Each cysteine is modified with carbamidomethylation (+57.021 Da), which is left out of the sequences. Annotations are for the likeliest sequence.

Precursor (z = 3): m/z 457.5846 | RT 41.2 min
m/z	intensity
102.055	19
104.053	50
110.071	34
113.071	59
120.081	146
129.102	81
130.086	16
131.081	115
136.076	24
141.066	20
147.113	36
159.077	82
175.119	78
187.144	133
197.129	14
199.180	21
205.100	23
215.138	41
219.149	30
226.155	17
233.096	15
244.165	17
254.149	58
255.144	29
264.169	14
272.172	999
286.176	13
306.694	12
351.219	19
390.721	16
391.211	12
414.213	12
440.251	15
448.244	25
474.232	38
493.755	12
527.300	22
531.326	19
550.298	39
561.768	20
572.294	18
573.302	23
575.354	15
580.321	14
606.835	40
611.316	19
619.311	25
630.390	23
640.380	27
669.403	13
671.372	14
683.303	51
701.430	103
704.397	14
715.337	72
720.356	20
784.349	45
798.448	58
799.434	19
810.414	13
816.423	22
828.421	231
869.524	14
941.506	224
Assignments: y(2)+ at 272.172, internal TI-CO at 187.144, a(2)+ at 131.081, b(2)+ at 159.077, y(1)+ at 175.119, b(3)-H2O+ at 254.149, b(7)+ at 798.448, internal TI at 215.138, y(10)++ at 606.835, b(10)++ at 550.298, y(4)+ at 474.232, y(2)-NH3+ at 255.144, y(5)+ at 573.302, b(2)-H2O+ at 141.066, imm E at 102.055, a(3)+ at 244.165, b(7)-H2O++ at 390.721, b(8)-H2O++ at 440.251, internal TI-H2O at 197.129, b(6)+ at 669.403, internal RQE at 414.213, y(8)++ at 493.755, b(7)-NH3++ at 391.211
Candidates: {"GTIIRQEVSDPR": 0.99}
Mods: none | Molecular formula: C57H99N19O20 | Mass error: +0.4 ppm | Explained intensity: 53% | Bond coverage: 7 of 11 | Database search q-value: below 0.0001

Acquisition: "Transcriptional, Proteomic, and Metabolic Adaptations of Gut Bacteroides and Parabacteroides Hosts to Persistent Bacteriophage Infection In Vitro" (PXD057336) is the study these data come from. Proteolytic enzyme: trypsin. For these measurements the instrument was Orbitrap Exploris 480 and fragmentation was done by HCD.